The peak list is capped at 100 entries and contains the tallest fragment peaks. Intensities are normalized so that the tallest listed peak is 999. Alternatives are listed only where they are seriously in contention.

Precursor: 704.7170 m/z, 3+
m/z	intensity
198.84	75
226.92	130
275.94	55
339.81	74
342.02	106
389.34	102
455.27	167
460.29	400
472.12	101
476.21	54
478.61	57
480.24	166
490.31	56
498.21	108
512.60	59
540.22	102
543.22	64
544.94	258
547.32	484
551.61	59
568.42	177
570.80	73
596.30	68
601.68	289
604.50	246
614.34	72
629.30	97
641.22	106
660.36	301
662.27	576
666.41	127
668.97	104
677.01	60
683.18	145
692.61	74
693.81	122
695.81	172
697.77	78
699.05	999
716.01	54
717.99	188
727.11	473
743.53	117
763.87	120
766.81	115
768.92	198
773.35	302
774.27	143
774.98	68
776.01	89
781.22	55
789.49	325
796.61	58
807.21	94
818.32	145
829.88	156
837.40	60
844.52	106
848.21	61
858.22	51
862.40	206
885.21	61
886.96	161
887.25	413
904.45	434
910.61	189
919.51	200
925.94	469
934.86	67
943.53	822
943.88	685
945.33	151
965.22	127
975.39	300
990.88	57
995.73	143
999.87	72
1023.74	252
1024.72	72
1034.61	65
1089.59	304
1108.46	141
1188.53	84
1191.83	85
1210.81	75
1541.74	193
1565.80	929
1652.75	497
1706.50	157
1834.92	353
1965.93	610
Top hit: ILLDIDKVLNADEISALEK
Probability correct: 99%
Mods: none
Calculated mass: 2111.1726 Da
Error: -20.5 ppm
Cleavages seen: 17 of 18
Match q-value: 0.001
From protein: Chemotaxis protein CheW (cheW4, K0ND57)
Position in protein: 150-168
Organism: Desulfobacula toluolica
Peak annotations: 226.92 is b2; 389.34 is y3; 455.27 is b4; 460.29 is y4; 512.60 is b9^2; 547.32 is y5; 568.42 is b5; 601.68 is y11^2; 660.36 is y6; 662.27 is b12^2; 683.18 is b6; 699.05 is precursor-H2O^3; 717.99 is b13-H2O^2; 727.11 is b13^2; 763.87 is y14-H2O^2; 773.35 is y14^2; 789.49 is y7; 818.32 is b15-H2O^2 or b15-NH3^2; 829.88 is y15^2; 862.40 is b16^2; 887.25 is y16^2; 904.45 is y8; 910.61 is b8; 919.51 is b17^2; 943.53 is y17^2; 975.39 is y9; 999.87 is y18^2; 1023.74 is b9; 1024.72 is b9 isotope; 1089.59 is y10; 1565.80 is b14; 1652.75 is b15; 1965.93 is b18

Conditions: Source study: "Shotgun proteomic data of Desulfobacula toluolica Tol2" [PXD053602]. Derived from Desulfobacula toluolica Tol2. Digest: trypsin. Instrument = Bruker Daltonics amaZon series. The fragment scans are low resolution (about ±0.5 m/z).